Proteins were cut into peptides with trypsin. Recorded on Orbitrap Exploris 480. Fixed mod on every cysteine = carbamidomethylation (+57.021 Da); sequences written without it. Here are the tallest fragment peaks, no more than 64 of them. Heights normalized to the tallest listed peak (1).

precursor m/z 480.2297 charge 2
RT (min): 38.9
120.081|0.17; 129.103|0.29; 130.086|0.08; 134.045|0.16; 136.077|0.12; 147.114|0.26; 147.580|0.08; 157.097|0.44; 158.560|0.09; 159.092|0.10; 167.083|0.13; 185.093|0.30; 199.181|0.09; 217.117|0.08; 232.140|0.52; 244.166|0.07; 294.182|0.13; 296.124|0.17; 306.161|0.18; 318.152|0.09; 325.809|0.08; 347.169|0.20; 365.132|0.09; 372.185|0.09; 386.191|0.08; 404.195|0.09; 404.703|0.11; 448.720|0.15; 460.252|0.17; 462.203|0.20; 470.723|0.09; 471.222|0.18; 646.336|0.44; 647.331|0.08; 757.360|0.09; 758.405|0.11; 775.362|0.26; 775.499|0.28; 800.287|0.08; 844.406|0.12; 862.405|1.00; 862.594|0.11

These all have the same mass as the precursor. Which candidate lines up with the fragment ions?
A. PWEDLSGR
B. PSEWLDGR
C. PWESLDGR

PSEWLDGR, labeled B. A count of matched b and y ions gives 2 for A, 7 for B and 4 for C.

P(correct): 99%
Interpreted peaks: 157.10 (a2+) | 159.09 (imm W) | 167.08 (b2-H2O+) | 185.09 (b2+) | 232.14 (y2+) | 296.12 (b3-H2O+) | 347.17 (y3+) | 460.25 (y4+) | 471.22 (precursor-H2O++) | 646.34 (y5+) | 757.36 (y6-H2O+) | 775.36 (y6+) | 844.41 (y7-H2O+) | 862.41 (y7+)